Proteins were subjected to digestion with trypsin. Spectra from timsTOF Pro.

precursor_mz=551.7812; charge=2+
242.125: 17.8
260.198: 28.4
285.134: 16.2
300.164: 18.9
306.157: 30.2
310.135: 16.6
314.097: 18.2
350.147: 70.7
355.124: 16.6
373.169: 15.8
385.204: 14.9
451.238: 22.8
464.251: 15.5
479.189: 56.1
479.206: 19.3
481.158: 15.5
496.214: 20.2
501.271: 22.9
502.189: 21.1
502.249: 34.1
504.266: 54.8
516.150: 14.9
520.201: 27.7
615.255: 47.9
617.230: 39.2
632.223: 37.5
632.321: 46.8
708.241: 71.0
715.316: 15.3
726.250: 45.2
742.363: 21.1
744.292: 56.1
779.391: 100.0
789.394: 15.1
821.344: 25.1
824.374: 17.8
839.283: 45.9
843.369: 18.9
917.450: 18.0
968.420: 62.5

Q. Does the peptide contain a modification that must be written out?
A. No modifications to list.

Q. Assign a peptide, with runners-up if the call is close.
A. VSHFQDELK
ID confidence: 99%
Other possibilities: none

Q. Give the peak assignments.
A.
y2: 260.198
y4: 504.266
y5: 632.321
y6: 779.391
y8++: 502.249
b7: 843.369
b3-H2O: 306.157
int(FQDE): 520.201

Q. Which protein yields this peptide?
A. Ig-like domain-containing protein (A0A8C9ZR71, Sander lucioperca), residues 208 to 216 (not unique: other genes encoding it, 10).

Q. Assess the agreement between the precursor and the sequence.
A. We calculate m/z 551.7800, so the error is +2.2 ppm.

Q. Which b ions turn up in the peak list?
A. b7.

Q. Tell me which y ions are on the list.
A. y2, y4, y5, y6 and y8.